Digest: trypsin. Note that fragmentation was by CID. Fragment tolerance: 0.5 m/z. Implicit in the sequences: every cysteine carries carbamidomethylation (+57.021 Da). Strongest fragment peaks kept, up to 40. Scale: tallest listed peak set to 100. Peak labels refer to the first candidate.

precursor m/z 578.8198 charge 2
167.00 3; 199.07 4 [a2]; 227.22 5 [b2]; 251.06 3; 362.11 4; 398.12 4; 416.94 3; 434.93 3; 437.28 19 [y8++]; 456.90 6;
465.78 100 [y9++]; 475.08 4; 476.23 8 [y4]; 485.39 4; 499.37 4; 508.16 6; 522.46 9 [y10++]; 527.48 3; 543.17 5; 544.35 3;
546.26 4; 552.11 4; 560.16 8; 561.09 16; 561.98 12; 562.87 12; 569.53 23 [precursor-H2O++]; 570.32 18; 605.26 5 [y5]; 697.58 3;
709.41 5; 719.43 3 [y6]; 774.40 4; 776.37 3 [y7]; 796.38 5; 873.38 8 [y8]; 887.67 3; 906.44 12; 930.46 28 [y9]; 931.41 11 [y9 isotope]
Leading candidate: LLGPGNETSIR
ID confidence: 0.99
Elemental formula: C49H85N15O17; Monoisotopic mass: 1155.6248 Da; Precursor mass error: +0.2 ppm; Share of listed intensity explained: 58%; Bonds covered: 7 of 10; Precursor neutral mass: 1155.625 Da